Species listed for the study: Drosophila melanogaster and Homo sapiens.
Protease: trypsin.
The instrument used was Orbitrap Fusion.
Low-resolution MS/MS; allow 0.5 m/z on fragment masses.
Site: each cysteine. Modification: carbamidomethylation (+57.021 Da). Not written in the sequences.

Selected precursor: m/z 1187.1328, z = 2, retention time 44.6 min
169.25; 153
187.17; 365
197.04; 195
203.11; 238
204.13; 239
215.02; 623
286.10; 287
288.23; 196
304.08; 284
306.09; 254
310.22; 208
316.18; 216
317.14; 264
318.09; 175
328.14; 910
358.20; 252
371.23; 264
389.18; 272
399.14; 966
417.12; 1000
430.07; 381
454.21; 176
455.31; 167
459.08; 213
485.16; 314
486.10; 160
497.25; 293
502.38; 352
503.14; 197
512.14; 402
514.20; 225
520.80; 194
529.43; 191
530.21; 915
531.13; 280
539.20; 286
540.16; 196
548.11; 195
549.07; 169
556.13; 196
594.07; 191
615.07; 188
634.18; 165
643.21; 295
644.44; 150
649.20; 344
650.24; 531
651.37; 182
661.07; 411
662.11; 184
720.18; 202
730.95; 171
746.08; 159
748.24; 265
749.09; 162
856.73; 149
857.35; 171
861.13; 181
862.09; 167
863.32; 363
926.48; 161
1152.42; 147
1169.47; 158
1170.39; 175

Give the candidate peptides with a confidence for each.
TLIMAMPVSFLQDFSYVLLGK
How sure: 0.99
Runners-up: none in contention

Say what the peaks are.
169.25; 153 ?
187.17; 365 a2
197.04; 195 b2-H2O
203.11; 238 ?
204.13; 239 y2
215.02; 623 b2
286.10; 287 ?
288.23; 196 ?
304.08; 284 ?
306.09; 254 ?
310.22; 208 b3-H2O
316.18; 216 ?
317.14; 264 y3
318.09; 175 ?
328.14; 910 b3
358.20; 252 ?
371.23; 264 ?
389.18; 272 ?
399.14; 966 ?
417.12; 1000 ?
430.07; 381 y4
454.21; 176 ?
455.31; 167 ?
459.08; 213 b4
485.16; 314 ?
486.10; 160 ?
497.25; 293 ?
502.38; 352 ?
503.14; 197 ?
512.14; 402 b5-H2O
514.20; 225 ?
520.80; 194 ?
529.43; 191 ?
530.21; 915 b5
531.13; 280 b5 isotope
539.20; 286 ?
540.16; 196 ?
548.11; 195 ?
549.07; 169 ?
556.13; 196 ?
594.07; 191 ?
615.07; 188 ?
634.18; 165 ?
643.21; 295 b6-H2O
644.44; 150 ?
649.20; 344 ?
650.24; 531 ?
651.37; 182 ?
661.07; 411 b6
662.11; 184 b6 isotope
720.18; 202 ?
730.95; 171 ?
746.08; 159 ?
748.24; 265 ?
749.09; 162 ?
856.73; 149 ?
857.35; 171 b8
861.13; 181 ?
862.09; 167 ?
863.32; 363 ?
926.48; 161 y8
1152.42; 147 ?
1169.47; 158 y10
1170.39; 175 ?

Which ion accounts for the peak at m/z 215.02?
The peak at m/z 215.02 belongs to b2, i.e. the first 2 residues (TL), charge 1+.